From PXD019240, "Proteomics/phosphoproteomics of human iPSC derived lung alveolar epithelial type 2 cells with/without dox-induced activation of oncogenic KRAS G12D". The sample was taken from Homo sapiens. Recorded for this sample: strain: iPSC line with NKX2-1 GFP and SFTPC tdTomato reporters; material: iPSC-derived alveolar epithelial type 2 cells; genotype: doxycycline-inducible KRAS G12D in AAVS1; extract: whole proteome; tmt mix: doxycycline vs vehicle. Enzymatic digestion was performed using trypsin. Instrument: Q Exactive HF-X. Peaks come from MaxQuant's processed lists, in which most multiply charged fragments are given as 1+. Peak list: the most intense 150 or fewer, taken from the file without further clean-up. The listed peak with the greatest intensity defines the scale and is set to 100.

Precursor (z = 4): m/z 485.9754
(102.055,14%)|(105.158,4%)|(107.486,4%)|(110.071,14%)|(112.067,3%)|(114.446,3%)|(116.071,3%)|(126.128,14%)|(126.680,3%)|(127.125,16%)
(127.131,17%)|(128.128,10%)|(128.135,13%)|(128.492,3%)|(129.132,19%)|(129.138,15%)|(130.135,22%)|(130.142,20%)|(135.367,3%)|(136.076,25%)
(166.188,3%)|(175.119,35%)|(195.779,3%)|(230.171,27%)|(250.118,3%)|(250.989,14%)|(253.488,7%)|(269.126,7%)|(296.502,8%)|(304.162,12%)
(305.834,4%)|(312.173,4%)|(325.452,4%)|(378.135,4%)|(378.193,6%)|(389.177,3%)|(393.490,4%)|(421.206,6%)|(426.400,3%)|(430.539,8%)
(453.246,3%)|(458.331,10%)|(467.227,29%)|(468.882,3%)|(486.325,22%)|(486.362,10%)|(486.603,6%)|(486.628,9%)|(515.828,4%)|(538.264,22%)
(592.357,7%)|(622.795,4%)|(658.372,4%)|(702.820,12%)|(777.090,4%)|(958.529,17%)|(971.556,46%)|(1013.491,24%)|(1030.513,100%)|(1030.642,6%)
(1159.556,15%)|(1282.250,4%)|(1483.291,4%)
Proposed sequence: [+229.1629]-RDREEDEEDAYER - high, 99%
Precursor mass error: +0.7 ppm; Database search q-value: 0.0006; Taxon: Homo sapiens
Labelled peaks: 175.119 y1 | 304.162 y2 | 467.227 y3 | 538.264 y4 | 305.834 b5+++ | 1030.513 b6 | 1159.556 b7 | 1013.491 b6-NH3 | 102.055 Imm-E | 136.076 Imm-Y | 230.171 whole tag | 126.128 reporter ion | 127.125 reporter ion | 127.131 reporter ion | 128.128 reporter ion | 128.135 reporter ion | 129.132 reporter ion | 129.138 reporter ion | 130.135 reporter ion | 130.142 reporter ion